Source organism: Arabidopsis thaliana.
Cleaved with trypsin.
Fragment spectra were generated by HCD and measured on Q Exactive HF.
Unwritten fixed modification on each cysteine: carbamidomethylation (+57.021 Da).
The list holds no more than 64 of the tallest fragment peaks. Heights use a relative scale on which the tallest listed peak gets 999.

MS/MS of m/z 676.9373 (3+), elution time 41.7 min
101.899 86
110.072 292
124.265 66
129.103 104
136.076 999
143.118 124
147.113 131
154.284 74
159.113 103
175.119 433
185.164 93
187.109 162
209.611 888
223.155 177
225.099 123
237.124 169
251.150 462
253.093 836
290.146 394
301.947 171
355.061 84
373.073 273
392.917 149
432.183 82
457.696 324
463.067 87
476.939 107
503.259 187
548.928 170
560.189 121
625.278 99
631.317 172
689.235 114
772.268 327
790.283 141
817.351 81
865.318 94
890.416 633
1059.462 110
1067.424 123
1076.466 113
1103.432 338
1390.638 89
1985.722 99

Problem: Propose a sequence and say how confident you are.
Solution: HDFCETYGNNCQNVDR
Assignment confidence: confident
Close rivals: none in contention

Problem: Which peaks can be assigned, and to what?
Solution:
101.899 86 ?
110.072 292 imm H
124.265 66 ?
129.103 104 ?
136.076 999 imm Y
143.118 124 ?
147.113 131 ?
154.284 74 ?
159.113 103 ?
175.119 433 y1
185.164 93 ?
187.109 162 ?
209.611 888 ?
223.155 177 ?
225.099 123 a2
237.124 169 ?
251.150 462 ?
253.093 836 b2
290.146 394 y2
301.947 171 ?
355.061 84 ?
373.073 273 ?
392.917 149 ?
432.183 82 ?
457.696 324 ?
463.067 87 ?
476.939 107 ?
503.259 187 y4
548.928 170 ?
560.189 121 b4
625.278 99 ?
631.317 172 y5
689.235 114 b5
772.268 327 b6-H2O
790.283 141 b6
817.351 81 ?
865.318 94 ?
890.416 633 ?
1059.462 110 ?
1067.424 123 ?
1076.466 113 ?
1103.432 338 ?
1390.638 89 ?
1985.722 99 ?

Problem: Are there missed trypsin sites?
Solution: Missed cleavages: none.

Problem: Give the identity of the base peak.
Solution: That's imm Y at m/z 136.076, in other words the immonium ion of tyrosine.